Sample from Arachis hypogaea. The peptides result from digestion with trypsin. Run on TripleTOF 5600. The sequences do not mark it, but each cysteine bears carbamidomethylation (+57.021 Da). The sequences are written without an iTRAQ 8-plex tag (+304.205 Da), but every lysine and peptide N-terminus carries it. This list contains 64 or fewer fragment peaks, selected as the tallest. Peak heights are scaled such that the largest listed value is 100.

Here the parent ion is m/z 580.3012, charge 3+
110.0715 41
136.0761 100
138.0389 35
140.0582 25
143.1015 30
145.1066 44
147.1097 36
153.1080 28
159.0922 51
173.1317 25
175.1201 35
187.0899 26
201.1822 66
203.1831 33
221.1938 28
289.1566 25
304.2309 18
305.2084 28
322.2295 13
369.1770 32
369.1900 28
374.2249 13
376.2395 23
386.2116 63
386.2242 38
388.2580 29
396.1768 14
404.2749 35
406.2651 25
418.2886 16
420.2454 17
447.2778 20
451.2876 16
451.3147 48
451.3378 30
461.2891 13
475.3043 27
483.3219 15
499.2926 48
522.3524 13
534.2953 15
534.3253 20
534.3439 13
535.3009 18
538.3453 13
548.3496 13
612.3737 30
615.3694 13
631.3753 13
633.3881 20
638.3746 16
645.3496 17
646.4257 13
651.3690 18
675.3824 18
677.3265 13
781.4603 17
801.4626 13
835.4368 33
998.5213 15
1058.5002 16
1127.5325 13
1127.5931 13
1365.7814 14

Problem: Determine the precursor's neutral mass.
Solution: The m/z less the proton mass (1.00728), all multiplied by 3, is 1737.882 Da.

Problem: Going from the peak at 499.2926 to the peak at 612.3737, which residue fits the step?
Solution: The spacing of 113.0811 matches leucine or isoleucine (L/I), whose residue mass is 113.0841.

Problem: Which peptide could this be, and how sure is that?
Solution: {"TQVSDYELIPGGR": 0.99}

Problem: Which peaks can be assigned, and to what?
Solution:
m/z 136.08: Imm-Y
m/z 175.12: y1
m/z 289.16: y3
m/z 305.21: cleaved tag
m/z 369.19: y4-NH3
m/z 386.21: y4
m/z 406.27: b1
m/z 499.29: y5
m/z 534.33: b2
m/z 612.37: y6
m/z 615.37: b3-H2O
m/z 633.39: b3
m/z 835.44: b5
m/z 998.52: b6
m/z 1127.53: b7

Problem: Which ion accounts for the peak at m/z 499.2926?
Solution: The ion at m/z 499.2926 is y5, corresponding to the last 5 residues (IPGGR), charge 1+.

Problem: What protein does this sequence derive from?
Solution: HECT-type E3 ubiquitin transferase (Ahy_B07g086471, A0A444Y9S2), residues 3469 to 3481; number of other genes with the same peptide: 1.

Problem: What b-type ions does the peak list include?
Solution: b1, b2, b3, b5, b6 and b7.

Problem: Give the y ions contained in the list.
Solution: y1, y3, y4, y5 and y6.